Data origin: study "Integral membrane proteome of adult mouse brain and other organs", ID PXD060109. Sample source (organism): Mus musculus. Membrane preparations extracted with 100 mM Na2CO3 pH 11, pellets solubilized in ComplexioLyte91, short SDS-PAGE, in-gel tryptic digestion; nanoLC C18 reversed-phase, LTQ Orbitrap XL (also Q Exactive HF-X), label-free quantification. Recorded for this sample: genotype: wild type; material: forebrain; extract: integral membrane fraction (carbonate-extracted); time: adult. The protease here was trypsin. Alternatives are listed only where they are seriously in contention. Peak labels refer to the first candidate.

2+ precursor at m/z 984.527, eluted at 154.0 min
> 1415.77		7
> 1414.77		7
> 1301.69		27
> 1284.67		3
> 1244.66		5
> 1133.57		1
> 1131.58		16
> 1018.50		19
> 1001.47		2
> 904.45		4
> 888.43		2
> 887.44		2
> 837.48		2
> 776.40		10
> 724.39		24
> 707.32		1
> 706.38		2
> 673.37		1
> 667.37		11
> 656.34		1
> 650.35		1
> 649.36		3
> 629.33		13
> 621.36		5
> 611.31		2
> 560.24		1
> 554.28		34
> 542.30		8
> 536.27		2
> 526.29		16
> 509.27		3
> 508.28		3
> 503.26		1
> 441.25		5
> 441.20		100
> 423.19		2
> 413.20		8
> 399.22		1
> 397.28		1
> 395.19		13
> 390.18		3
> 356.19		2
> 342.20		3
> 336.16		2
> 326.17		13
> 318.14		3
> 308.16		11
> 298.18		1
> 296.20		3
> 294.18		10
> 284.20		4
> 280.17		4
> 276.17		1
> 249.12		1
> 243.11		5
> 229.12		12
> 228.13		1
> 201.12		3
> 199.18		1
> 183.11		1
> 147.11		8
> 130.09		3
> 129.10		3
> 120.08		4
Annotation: {"147.11": "y1+", "294.18": "y2+", "441.25": "y3+", "542.30": "y4+", "629.33": "y5+", "776.40": "y6+", "904.45": "y7+", "1018.50": "y8+", "1131.58": "y9+", "1244.66": "y10+", "1301.69": "y11+", "1414.77": "y12+", "326.17": "b3+", "441.20": "b4+", "554.28": "b5+", "667.37": "b6+", "724.39": "b7+", "129.10": "y1-H2O+", "130.09": "y1-NH3+", "276.17": "y2-H2O+", "887.44": "y7-NH3+", "1001.47": "y8-NH3+", "1284.67": "y11-NH3+", "308.16": "b3-H2O+", "423.19": "b4-H2O+", "536.27": "b5-H2O+", "649.36": "b6-H2O+", "706.38": "b7-H2O+", "298.18": "a3+", "413.20": "a4+", "526.29": "a5+", "201.12": "int(LD-CO)", "228.13": "int(IN)", "229.12": "int(LD)", "243.11": "int(NQ)", "249.12": "int(TF)", "284.20": "int(LLG)", "318.14": "int(FST-H2O)", "336.16": "int(FST)", "342.20": "int(LDL)", "356.19": "int(INQ)", "390.18": "int(NQF)", "397.28": "int(LLGL)", "399.22": "int(DLLG)", "503.26": "int(INQF)", "120.08": "imm. F", "1415.77": "y12+ isotope"}
Call: (pyro)-QTLDLLGLINQFSTFFK (near certain)
Modified residues: cyclisation to pyroglutamate on the N-terminus
Monoisotopic mass: 1967.0404 Da
Explained intensity: 90%
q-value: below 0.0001
Source protein: G-protein coupled receptor 37-like 1 (Gpr37l1, Q99JG2)
Observed mass: 1967.039 Da
Stretches of unproven order: Q1-L3